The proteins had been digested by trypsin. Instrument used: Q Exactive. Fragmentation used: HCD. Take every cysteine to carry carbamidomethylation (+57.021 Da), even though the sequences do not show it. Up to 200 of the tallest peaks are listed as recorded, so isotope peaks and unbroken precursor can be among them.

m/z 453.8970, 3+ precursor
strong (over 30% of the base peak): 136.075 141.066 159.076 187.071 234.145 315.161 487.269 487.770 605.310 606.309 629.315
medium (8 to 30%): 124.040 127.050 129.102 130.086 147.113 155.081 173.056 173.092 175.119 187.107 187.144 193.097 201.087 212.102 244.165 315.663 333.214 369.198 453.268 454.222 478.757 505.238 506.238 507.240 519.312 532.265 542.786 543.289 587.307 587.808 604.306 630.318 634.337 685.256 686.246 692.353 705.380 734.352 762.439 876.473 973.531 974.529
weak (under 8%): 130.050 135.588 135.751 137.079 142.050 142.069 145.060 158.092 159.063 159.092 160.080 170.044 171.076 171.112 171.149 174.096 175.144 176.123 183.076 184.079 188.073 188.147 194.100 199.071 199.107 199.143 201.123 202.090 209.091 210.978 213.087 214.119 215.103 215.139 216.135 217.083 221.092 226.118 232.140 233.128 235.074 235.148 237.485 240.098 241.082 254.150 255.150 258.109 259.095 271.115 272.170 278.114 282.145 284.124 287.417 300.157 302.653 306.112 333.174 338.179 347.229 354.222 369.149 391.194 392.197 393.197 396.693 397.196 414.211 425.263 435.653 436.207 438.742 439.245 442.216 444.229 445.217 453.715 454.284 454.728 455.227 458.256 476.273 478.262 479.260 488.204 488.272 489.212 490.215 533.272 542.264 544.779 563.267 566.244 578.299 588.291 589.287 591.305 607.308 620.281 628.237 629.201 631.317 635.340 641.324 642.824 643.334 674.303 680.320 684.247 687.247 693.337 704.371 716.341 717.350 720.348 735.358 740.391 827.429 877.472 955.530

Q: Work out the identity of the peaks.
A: 129.102: y1-H2O+ | 130.086: y1-NH3+ | 147.113: y1+ | 159.076: a2+ | 160.080: a2+ isotope | 187.071: b2+ | 188.073: b2+ isotope | 216.135: y2-H2O+ | 234.145: y2+ | 235.148: y2+ isotope | 240.098: b3-H2O+ | 258.109: b3+ | 333.214: y3+ | 438.742: y8++ | 439.245: y8++ isotope | 455.227: internal PNKD | 478.262: y9-H2O++ | 478.757: y9-NH3++ | 479.260: y9-NH3++ isotope | 487.269: y9++ | 487.770: y9++ isotope | 488.272: y9++ 2nd isotope | 505.238: b10-H2O++ | 519.312: y5+ | 542.786: y10-H2O++ | 543.289: y10-H2O++ isotope | 578.299: y11-H2O++ | 587.307: y11++ | 587.808: y11++ isotope | 634.337: y6+ | 635.340: y6+ isotope | 641.324: internal PNKDSV | 642.824: y12-H2O++ | 762.439: y7+ | 876.473: y8+ | 877.472: y8+ isotope | 955.530: y9-H2O+ | 973.531: y9+ | 974.529: y9+ isotope

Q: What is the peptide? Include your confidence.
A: GEAEPNKDSVVSK (firm)

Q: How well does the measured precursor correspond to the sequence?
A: The theoretical value, m/z 453.8965, yields a relative error of +1.0 ppm.

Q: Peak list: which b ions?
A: b2 and b3.